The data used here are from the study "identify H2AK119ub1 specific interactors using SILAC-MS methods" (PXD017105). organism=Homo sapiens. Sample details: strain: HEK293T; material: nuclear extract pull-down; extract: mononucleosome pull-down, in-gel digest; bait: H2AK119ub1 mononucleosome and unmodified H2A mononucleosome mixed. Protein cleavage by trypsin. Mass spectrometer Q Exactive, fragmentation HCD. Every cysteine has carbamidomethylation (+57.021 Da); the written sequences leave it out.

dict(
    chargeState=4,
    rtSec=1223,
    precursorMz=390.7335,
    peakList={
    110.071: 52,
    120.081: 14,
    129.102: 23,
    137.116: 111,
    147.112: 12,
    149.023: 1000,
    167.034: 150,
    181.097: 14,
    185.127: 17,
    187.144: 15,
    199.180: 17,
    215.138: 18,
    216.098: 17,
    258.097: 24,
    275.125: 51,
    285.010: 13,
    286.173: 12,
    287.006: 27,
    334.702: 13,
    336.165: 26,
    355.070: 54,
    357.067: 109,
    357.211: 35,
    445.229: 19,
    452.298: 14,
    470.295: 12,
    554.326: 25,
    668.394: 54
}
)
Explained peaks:
185.127 → y1+ +R(+10.01)
286.173 → y2+ +T
357.211 → y3+ +A
470.295 → y4+ +L
668.394 → y6+ +PT
334.702 → y6++
275.125 → b2+ +HH
445.229 → b4+ +LG
110.071 → Imm-H
Candidates:
1. HHLGPTLK(+8.01)PTLATR(+10.01) - 0.90
PTMs: a heavy SILAC label on K8 and a heavy SILAC label on R14
Theoretical neutral mass: 1558.9063 Da
Error: -0.9 ppm
Intensity explained: 14%
Cleavages seen: 7 of 13
From protein: Methyl-CpG-binding domain protein 1 (MBD1, Q9UIS9)
Order taken from the database: L3-G4, P5-K8, P9-T10